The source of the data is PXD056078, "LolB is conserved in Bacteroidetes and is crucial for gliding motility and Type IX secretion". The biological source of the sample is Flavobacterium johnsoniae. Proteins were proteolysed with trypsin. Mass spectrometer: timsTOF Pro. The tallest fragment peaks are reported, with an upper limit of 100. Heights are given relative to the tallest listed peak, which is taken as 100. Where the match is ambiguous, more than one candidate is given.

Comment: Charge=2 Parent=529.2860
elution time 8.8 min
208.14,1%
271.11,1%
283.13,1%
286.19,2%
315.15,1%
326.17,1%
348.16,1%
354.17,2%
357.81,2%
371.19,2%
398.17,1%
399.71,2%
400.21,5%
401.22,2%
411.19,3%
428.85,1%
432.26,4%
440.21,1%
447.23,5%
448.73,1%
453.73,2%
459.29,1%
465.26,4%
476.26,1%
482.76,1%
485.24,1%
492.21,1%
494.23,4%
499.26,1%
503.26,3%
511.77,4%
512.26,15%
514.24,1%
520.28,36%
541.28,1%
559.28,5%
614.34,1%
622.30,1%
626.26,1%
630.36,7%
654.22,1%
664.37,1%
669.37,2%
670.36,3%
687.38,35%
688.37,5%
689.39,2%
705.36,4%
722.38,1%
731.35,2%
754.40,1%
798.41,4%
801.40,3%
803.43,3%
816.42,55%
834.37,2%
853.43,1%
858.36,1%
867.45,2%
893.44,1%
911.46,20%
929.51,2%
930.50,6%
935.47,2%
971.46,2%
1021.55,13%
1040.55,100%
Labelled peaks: {"y7+": 816.42, "precursor-H2O++": 520.28, "y6+": 687.38, "b8+": 911.46, "y5+": 630.36, "b8-H2O++": 447.23, "y7-H2O+": 798.41, "y3+": 432.26, "y8++": 465.26, "y6-NH3+": 670.36, "b4-NH3+": 411.19, "b3+": 371.19, "b3-NH3+": 354.17, "y7-H2O++": 399.71, "y8+": 929.51, "y2-NH3+": 286.19, "y6-H2O+": 669.37}
Top hit: QLEGTPERK, 99%
Modified residues: none; Chemical formula: C44H76N14O16; Matched intensity: 46%; Bond coverage: 6 of 8; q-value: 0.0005; Order not fixed by the main ion series: T5-P6, E7-R8